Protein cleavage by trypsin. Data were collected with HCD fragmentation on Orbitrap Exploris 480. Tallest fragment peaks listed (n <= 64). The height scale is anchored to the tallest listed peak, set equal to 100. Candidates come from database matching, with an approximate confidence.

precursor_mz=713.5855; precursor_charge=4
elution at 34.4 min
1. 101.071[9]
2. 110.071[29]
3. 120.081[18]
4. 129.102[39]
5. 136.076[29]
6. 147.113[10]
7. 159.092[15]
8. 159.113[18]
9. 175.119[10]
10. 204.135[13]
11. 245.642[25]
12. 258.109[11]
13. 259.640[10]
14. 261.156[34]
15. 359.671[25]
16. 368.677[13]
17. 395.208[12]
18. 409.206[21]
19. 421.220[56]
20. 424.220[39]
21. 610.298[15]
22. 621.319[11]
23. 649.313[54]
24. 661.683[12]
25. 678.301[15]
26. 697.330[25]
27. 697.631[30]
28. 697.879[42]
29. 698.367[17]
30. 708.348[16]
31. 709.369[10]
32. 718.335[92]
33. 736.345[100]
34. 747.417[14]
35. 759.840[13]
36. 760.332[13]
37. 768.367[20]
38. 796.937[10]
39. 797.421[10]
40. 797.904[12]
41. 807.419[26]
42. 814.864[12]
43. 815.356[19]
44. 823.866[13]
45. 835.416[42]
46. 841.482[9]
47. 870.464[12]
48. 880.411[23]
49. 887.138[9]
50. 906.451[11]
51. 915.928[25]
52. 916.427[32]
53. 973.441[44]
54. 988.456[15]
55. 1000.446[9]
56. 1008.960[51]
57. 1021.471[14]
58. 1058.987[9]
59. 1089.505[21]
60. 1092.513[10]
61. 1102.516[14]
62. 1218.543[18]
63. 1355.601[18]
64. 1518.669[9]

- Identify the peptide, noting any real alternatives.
  RYTPMSVADALQYHETGYASWYGGK, very high, 99%

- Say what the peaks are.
  101.071 is imm(Q), 110.071 is imm(H), 129.102 is y1-H2O, 136.076 is imm(Y), 147.113 is y1, 159.092 is imm(W), 204.135 is y2, 258.109 is ADA internal, 259.640 is b4++, 261.156 is y3, 359.671 is b6-H2O++, 368.677 is b6++, 409.206 is b7-H2O++, 421.220 is b3, 424.220 is y4, 610.298 is y5, 621.319 is a5, 649.313 is b5, 678.301 is y12++, 697.330 is y6, 708.348 is a6, 718.335 is b6-H2O, 736.345 is b6, 759.840 is y13++, 768.367 is y7, 807.419 is a7, 814.864 is y14-H2O++, 815.356 is y14-NH3++, 823.866 is y14++, 835.416 is b7, 880.411 is y15++, 906.451 is b8, 915.928 is y16++, 916.427 is y16++ isotope, 973.441 is y17++, 988.456 is y9, 1000.446 is y18-NH3++, 1008.960 is y18++, 1021.471 is b9, 1089.505 is y10, 1092.513 is b10, 1218.543 is y11, 1355.601 is y12, 1518.669 is y13

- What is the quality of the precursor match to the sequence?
  The computed m/z is 713.5841; the error is therefore +2.0 ppm.

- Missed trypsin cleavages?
  1 (after R1).